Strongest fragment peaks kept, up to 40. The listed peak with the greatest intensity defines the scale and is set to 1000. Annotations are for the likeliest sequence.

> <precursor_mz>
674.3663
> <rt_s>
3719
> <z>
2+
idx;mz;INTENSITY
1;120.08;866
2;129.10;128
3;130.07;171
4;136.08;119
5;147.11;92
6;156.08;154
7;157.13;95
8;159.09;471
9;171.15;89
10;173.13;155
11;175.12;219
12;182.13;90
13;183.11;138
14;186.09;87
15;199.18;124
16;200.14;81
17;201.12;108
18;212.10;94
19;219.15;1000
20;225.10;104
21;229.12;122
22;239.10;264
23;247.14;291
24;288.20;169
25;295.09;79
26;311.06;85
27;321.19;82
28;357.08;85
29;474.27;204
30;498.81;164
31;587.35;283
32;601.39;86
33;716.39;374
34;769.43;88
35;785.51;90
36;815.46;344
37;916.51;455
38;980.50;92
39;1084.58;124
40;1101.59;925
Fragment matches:
immonium F	120.08
TV-CO internal	173.13
y1+	175.12
TV-H2O internal	183.11
GQ internal	186.09
TV internal	201.12
a2+	219.15
VE internal	229.12
b2+	247.14
y2+	288.20
y4+	474.27
y5+	587.35
y6+	716.39
y7+	815.46
y8+	916.51
y10+	1101.59
Top candidate: FVGQTVELGELR [very strong, 99%]
Modifications: none; Calculated monoisotopic mass: 1346.7194 Da; Error: -1.0 ppm; Intensity explained: 65%; Bonds covered: 8 of 11; From protein: Cyclin-G-associated kinase (GAK, O14976); Residues: 28-39; Species: Homo sapiens; Observed mass: 1346.718 Da

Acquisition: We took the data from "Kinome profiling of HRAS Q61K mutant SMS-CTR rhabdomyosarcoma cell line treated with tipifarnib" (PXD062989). The material is from Homo sapiens. The sample: strain: SMS-CTR; material: rhabdomyosarcoma cell line; genotype: HRAS Q61K mutant; extract: multiplexed kinase inhibitor bead enrichment. Protein cleavage by trypsin. Note that the data were acquired on Q Exactive HF with HCD fragmentation.